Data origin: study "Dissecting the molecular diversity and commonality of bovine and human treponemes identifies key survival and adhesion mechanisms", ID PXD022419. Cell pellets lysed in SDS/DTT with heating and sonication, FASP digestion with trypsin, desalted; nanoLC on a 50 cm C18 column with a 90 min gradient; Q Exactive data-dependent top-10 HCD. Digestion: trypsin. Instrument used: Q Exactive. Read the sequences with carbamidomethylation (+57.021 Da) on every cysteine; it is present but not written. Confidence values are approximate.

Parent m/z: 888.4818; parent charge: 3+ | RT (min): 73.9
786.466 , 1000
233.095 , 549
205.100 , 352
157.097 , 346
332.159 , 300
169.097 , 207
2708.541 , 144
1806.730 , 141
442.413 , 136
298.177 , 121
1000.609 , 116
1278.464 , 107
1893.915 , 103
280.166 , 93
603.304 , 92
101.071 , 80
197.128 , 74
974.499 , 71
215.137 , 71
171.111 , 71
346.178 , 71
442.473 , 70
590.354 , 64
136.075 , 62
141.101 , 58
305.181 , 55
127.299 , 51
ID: TMLPAYVTALGTQSSAATIPVTLASAK
Assignment confidence: 0.60
Not ruled out: none in contention
Observed mass: 2662.424 Da
Assigned peaks:
imm(Q)	101.071
imm(Y)	136.075
int(PA-CO)	141.101
int(PA)	169.097
int(LG)	171.111
int(PV)	197.128
a2	205.100
int(TI)	215.137
b2	233.095
int(PVT-H2O)	280.166
int(PVT)	298.177
y3	305.181
int(PAY)	332.159
b3	346.178
y6	590.354
y8	786.466
y10	1000.609